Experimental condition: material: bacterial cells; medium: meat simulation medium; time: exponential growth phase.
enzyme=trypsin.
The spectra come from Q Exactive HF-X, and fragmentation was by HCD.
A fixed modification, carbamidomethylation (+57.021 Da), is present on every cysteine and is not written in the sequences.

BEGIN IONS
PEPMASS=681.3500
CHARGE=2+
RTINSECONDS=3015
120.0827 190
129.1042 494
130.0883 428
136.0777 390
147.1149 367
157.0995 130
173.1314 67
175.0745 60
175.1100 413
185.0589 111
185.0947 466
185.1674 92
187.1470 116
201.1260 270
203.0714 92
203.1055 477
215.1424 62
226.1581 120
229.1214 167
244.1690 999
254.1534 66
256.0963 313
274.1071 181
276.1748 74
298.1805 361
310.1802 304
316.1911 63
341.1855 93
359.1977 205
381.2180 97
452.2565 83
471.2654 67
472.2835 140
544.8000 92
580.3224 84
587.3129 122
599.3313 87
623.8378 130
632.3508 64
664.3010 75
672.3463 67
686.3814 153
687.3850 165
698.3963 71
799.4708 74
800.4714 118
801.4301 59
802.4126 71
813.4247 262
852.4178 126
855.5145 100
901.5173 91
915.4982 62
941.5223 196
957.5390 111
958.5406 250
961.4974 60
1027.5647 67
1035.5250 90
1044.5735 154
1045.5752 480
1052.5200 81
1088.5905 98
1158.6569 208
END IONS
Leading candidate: DSAFKDVFAAYK (confidence 0.99)
Formula: C64H92N14O19
Calculated mass: 1360.6663 Da
Mass error: +14.0 ppm
Bond coverage: 11 of 11
Order not fixed by the main ion series: none
Fragment assignments: 129.1042 y(1)-H2O, 130.0883 y(1)-NH3, 136.0777 imm. Y, 147.1149 y(1), 256.0963 b(3)-H2O, 310.1802 y(2), 813.4247 y(7), 941.5223 y(8), 120.0827 imm. F, 274.1071 b(3), 623.8378 y(11)^2, 185.0589 b(2)-H2O, 1088.5905 y(9), 381.2180 y(3), 341.1855 y(6)-NH3^2, 203.0714 b(2), 544.8000 y(9)^2, 599.3313 y(5), 580.3224 y(10)^2, 452.2565 y(4), 1052.5200 b(10), 664.3010 b(6), 698.3963 y(6), 471.2654 y(8)^2, 672.3463 prec-H2O^2, 175.0745 a(2)
Another precursor seems to contribute: TTLSGTLVDIDPK (2+, m/z 680.38): 203.1055 b(2), 244.1690 y(2), 316.1911 b(3), 359.1977 y(3), 472.2835 y(4), 587.3129 y(5), 686.3814 y(6), 799.4708 y(7), 957.5390 y(9), 1044.5735 y(10)